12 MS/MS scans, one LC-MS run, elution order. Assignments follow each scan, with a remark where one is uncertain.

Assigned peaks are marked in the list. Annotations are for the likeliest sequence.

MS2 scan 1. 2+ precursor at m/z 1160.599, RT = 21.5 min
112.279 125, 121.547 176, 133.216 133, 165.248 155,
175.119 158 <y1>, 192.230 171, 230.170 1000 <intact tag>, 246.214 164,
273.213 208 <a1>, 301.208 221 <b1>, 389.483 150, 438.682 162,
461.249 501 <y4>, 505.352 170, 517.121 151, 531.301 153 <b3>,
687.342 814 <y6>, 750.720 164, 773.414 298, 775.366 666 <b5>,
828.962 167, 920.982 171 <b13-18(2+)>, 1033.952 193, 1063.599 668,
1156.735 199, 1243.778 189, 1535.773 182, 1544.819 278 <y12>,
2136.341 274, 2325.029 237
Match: (tmt)-ATEEDGSEQK(tmt)VPEATNR as its M+1 isotope 90%

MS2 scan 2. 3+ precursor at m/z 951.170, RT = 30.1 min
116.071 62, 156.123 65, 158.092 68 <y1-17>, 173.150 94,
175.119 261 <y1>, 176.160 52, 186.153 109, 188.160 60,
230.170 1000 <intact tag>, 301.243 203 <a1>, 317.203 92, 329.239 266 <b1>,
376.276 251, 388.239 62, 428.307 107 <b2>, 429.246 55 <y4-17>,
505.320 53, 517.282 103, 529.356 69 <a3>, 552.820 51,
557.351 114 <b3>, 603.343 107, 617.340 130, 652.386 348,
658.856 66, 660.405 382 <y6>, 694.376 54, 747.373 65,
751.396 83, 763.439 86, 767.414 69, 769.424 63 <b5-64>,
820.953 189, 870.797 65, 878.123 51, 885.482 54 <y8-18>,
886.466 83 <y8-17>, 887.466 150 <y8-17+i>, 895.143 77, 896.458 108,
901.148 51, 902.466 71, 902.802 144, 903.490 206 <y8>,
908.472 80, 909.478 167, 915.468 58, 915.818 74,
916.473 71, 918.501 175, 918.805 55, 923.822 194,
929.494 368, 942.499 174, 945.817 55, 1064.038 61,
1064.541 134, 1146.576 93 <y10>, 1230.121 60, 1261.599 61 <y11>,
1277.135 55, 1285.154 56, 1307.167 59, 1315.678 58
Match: (tmt)-VVEM(ox)EQK(tmt)RNDQDQDTITGLR as its M+2 isotope 90%

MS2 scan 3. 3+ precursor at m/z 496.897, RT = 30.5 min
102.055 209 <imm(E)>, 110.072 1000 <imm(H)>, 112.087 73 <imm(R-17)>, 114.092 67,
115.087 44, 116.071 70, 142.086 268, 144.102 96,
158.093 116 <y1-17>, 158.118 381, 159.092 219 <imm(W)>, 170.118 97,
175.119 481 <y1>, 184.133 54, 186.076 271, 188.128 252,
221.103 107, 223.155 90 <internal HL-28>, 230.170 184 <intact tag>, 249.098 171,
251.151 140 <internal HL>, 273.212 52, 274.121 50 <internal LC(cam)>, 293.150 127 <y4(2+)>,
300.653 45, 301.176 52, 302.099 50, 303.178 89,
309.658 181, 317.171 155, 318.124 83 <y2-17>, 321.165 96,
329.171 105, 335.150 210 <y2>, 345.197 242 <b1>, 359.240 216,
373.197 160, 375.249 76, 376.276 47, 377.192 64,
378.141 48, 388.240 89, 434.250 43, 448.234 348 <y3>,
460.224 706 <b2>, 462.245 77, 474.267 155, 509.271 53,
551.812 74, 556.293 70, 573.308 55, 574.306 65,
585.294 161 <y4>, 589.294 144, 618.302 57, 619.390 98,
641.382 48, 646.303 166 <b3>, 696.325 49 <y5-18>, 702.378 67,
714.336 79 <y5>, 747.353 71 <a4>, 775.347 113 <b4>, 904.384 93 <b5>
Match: (tmt)-DDWEEHLC(cam)R 99%

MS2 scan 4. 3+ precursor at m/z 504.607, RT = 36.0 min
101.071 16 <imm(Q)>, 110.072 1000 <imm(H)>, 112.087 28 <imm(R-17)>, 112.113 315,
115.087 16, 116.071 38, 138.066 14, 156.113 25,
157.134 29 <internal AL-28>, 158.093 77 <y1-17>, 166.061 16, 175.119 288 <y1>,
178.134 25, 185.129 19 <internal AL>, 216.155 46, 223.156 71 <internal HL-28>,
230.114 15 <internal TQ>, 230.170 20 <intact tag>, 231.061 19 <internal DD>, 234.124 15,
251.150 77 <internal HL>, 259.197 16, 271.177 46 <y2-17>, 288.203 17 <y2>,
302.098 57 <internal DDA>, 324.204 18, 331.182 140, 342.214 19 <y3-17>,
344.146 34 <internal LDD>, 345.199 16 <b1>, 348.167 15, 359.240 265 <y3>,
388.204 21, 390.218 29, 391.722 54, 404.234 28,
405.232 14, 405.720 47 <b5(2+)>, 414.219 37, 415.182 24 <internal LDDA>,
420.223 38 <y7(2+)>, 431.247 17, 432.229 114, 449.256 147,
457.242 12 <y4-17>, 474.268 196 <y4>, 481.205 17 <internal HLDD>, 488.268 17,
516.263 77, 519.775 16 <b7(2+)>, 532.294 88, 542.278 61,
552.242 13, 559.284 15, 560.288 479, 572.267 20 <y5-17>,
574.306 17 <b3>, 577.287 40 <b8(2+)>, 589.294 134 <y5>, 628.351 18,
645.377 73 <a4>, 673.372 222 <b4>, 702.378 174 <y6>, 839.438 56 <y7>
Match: (tmt)-DTQVHLDDALR 75%

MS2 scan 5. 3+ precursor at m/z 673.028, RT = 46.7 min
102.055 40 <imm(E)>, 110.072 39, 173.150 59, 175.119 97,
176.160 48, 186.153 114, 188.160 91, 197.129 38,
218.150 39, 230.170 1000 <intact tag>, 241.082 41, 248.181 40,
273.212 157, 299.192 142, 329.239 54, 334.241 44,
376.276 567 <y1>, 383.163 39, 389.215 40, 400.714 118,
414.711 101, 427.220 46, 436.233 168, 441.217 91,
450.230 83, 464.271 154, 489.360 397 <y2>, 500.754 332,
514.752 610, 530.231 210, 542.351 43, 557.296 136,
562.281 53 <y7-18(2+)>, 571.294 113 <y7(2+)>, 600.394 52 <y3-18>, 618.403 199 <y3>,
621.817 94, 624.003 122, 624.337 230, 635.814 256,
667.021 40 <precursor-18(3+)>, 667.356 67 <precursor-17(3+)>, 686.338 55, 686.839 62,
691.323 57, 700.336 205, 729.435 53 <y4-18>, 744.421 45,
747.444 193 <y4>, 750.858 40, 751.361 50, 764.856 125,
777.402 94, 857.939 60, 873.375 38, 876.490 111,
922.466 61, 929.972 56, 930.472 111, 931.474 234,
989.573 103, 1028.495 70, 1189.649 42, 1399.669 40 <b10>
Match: (tmt)-LSFADLFSC(cam)EELK(tmt) 75%

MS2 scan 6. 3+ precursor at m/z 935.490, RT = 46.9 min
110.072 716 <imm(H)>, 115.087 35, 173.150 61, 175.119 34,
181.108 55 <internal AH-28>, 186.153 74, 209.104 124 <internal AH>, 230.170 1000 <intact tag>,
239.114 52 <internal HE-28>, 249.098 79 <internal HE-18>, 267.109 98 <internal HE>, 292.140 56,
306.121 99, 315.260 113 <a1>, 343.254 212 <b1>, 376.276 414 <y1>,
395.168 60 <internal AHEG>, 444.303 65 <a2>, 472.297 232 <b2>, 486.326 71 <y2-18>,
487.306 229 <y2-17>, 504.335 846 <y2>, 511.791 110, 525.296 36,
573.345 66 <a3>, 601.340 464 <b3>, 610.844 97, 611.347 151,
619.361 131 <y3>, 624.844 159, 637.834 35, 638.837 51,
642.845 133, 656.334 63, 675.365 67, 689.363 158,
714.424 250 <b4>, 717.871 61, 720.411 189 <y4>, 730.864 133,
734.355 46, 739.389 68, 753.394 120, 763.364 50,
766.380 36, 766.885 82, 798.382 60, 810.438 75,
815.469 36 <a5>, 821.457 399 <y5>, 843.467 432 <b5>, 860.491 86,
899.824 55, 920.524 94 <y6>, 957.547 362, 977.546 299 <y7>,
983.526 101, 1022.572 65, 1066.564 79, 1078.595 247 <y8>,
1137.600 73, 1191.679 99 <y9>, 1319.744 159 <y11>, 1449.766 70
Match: (tmt)-IEELERM(ox)AHEGALTGVTTDQK(tmt) as its M+2 isotope 90%

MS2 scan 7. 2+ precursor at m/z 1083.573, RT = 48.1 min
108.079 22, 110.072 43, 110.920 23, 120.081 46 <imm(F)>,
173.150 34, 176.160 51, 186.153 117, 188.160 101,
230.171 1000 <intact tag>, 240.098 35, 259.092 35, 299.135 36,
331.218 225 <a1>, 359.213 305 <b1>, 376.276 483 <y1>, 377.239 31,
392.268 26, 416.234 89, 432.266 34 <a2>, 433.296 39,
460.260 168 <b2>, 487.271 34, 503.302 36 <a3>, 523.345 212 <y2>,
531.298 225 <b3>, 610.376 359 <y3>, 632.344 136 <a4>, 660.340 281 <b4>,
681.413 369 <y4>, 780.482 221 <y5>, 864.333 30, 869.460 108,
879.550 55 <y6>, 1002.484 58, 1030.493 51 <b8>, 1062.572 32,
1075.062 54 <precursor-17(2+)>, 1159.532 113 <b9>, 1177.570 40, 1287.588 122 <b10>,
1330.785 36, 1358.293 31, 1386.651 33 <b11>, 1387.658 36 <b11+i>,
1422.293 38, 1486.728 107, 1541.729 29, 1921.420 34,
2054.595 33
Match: (tmt)-ETAETD(-h2o)TAEQVVASFK(tmt) 65%; else (tmt)-ETAETDT(-h2o)AEQVVASFK(tmt) 10%; else (tmt)-ETAET(-h2o)DTAEQVVASFK(tmt) 5%; else (tmt)-ETAETDTAE(-h2o)QVVASFK(tmt) 5%

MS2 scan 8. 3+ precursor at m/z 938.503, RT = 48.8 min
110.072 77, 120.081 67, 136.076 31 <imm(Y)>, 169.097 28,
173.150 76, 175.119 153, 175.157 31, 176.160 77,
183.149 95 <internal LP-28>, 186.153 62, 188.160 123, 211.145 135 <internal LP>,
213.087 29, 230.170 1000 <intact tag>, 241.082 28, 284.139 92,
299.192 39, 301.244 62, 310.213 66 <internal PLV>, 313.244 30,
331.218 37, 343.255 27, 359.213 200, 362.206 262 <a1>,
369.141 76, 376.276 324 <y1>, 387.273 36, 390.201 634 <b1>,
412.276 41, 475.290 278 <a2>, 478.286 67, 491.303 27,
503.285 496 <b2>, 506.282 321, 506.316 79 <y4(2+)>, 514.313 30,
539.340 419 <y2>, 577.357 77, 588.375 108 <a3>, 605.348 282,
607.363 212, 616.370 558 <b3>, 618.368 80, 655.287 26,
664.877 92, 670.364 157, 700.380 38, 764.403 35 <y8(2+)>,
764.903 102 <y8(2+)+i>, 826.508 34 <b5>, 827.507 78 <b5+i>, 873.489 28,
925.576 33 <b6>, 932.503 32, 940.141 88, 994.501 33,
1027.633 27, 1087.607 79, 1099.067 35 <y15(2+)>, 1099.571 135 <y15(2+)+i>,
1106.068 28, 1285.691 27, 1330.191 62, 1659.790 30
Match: (tmt)-C(cam)ILPLVTSGDEEEEK(tmt)DYK(tmt) as its M+1 isotope 99%

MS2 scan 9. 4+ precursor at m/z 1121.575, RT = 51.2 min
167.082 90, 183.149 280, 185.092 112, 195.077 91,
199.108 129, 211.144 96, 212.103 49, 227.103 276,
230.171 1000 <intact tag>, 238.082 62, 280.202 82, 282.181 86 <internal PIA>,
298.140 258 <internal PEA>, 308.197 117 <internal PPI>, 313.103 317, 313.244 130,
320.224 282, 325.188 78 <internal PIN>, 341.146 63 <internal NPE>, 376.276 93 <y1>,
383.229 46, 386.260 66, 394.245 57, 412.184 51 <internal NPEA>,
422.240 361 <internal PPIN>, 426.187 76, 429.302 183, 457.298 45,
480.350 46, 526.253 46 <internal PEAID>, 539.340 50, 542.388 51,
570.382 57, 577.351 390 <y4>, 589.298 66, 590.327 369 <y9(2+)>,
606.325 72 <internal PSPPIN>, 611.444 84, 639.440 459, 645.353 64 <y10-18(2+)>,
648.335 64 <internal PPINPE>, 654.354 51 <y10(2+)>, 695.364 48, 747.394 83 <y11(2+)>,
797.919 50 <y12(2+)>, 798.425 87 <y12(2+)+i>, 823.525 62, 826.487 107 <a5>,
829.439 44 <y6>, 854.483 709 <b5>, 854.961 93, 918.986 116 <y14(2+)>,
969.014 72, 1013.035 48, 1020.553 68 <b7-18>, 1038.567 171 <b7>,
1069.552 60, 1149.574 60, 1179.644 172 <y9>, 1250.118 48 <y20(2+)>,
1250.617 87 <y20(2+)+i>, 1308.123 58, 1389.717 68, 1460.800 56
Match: (tmt)-DPIAK(succ)PSPPINPEAIDTTC(cam)NSVELTWQPPRHDGGSK(tmt) 40%

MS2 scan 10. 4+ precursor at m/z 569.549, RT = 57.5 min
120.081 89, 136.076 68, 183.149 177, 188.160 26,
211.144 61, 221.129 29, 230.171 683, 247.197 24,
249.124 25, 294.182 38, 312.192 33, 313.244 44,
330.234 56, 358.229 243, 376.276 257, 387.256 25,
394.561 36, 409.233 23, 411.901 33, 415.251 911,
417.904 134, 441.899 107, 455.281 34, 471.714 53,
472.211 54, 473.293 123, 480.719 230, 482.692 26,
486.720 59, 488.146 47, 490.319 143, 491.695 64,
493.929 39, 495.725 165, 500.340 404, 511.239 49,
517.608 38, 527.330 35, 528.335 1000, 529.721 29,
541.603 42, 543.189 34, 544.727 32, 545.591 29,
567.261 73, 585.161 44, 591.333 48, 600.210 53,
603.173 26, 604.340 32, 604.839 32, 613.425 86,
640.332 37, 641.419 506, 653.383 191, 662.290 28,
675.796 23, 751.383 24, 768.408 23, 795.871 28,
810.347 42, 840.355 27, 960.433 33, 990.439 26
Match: unassigned

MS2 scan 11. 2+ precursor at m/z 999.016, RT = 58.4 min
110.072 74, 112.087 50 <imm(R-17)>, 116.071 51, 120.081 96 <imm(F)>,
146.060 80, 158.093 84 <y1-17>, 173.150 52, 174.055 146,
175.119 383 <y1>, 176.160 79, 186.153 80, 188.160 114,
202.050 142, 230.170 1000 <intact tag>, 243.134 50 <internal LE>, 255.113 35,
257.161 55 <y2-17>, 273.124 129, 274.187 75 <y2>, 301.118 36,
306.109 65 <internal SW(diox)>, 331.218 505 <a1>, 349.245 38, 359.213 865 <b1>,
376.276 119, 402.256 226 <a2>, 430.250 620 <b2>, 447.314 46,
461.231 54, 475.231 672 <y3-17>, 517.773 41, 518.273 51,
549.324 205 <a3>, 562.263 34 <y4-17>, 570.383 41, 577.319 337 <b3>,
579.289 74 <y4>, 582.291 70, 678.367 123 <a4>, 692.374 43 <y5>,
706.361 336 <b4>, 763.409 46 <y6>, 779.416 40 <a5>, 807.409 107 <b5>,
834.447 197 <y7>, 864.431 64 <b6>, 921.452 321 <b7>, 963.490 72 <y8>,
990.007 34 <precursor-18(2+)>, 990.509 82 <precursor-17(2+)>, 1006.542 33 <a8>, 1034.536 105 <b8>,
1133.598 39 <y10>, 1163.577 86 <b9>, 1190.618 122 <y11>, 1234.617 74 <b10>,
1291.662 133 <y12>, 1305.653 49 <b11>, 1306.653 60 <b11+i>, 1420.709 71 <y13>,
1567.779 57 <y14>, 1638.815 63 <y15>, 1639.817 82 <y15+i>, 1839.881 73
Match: (tmt)-EAFETGGLEAALSW(diox)VR 90%

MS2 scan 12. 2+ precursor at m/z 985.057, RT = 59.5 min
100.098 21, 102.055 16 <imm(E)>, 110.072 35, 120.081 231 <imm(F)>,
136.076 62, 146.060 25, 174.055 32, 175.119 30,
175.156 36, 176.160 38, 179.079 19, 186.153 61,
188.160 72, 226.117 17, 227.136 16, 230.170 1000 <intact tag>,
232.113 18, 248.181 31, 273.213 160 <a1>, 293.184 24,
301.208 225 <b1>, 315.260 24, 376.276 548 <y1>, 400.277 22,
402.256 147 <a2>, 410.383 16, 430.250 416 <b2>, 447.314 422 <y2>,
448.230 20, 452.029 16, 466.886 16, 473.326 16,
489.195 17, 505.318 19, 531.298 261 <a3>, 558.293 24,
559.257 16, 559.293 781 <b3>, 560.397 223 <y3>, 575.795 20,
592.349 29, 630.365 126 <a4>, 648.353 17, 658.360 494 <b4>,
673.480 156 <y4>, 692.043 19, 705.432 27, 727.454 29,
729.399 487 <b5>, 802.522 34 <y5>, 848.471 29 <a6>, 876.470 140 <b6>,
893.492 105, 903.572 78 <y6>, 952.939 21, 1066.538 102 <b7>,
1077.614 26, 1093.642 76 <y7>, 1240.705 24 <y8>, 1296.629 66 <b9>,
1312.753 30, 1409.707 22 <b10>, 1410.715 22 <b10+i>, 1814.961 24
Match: (tmt)-AEEVAFW(kyn)TELLAK(tmt) 90%

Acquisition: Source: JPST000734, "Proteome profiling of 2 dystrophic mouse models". This one is from Mus musculus. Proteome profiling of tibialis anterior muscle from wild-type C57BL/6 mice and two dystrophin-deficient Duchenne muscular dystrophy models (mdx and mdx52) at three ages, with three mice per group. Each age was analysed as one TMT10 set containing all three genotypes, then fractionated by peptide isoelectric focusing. The sample: strain: C57BL/6 background; material: tibialis anterior muscle; health: mixed: healthy and Duchenne muscular dystrophy models; time: 80 weeks of age; multiplexed genotypes: wild type, mdx, mdx52 (3 mice each); fraction: IEF fraction 31. The protein sample was treated with trypsin for digestion. Recorded with HCD fragmentation (instrument: Q Exactive).